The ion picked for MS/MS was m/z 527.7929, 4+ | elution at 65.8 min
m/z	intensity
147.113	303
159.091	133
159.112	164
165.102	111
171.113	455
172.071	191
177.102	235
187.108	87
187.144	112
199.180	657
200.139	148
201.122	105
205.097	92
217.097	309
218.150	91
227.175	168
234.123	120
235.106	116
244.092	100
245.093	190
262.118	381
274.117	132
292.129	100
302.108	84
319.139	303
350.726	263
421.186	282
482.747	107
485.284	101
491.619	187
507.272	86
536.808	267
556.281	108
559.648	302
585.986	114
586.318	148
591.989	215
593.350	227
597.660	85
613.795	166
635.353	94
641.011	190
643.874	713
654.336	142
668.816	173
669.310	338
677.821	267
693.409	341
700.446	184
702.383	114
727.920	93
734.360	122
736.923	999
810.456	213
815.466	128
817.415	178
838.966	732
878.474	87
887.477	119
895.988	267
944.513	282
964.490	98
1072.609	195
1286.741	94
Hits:
1) GIFNGFSVTLKEDGVRGLAK 0.99
Formula: C95H154N26O28; Bond coverage: 14 of 19; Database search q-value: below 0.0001; Protein: Solute carrier family 25 member 3 (SLC25A3, Q00325); Protein's organism: Homo sapiens; Precursor neutral mass: 2107.142 Da
Peak labels: 147.113 = y(1), 159.112 = int. SV-28, 171.113 = b(2), 172.071 = int. NG, 177.102 = int. GF-28, 187.108 = int. SV, 200.139 = y(2)-18, 201.122 = y(2)-17, 205.097 = int. GF, 217.097 = int. FS-18, 218.150 = y(2), 234.123 = int. FN-28, 235.106 = int. FS, 262.118 = int. FN, 274.117 = int. GFS-18, 292.129 = int. GFS, 319.139 = int. FNG, 350.726 = y(7)^2, 491.619 = y(14)^3, 536.808 = y(10)^2, 559.648 = y(16)^3, 593.350 = y(11)^2, 597.660 = y(17)^3, 643.874 = y(12)^2, 693.409 = y(13)^2, 700.446 = y(7), 727.920 = y(14)-18^2, 736.923 = y(14)^2, 810.456 = y(15)^2, 815.466 = y(8), 838.966 = y(16)^2, 887.477 = y(17)-17^2, 895.988 = y(17)^2, 944.513 = y(9), 1072.609 = y(10), 1286.741 = y(12)

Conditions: Origin (species): Homo sapiens. Digestion enzyme: trypsin. MS instrument: Q Exactive HF-X | fragmentation: HCD.